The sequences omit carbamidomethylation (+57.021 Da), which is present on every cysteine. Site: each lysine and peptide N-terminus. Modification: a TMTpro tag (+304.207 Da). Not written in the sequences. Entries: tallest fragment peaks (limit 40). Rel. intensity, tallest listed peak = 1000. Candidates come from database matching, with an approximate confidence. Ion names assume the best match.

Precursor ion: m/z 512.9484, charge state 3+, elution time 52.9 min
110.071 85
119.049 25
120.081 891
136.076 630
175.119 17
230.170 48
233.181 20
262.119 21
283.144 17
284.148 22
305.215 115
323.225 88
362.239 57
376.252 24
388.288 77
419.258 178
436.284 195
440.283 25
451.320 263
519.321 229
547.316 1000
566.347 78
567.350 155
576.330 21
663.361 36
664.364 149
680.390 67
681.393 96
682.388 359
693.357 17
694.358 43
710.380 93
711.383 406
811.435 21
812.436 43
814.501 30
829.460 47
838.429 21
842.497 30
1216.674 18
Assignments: y1 +K 451.320 | y2 +D 566.347 | y3 +N 680.390 | b1 +G 362.239 | b2 +G 419.258 | b3 +Q 547.316 | b4 +Y 710.380 | y3-NH3 663.361 | b4-NH3 693.357 | a3 519.321 | a4 682.388 | internal-FN 262.119 | Imm-F 120.081 | Imm-Y 136.076 | intact tag 305.215
Proposed peptide: GGQYFNDK, probability 99%
Mods: only the fixed ones
Elemental formula: C57[13C]14H107N13[15N]4O20
Calculated monoisotopic mass: 1535.8229 Da
Precursor mass error: +0.3 ppm
Share of listed intensity explained: 70%
Backbone bonds with an ion: 7 of 7
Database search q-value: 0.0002
From protein: Synaptic vesicle glycoprotein 2A (Sv2a, Q02563)
Residues: 508-515
Organism: Rattus norvegicus
Stretches of unproven order: none

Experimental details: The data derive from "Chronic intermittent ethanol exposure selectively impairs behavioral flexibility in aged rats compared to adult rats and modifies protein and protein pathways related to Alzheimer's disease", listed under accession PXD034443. This one is from Rattus norvegicus. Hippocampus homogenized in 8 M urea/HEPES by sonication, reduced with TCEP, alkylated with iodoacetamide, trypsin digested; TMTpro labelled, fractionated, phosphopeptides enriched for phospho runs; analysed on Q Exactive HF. The proteins were cleaved with trypsin. Spectrometer: Q Exactive HF.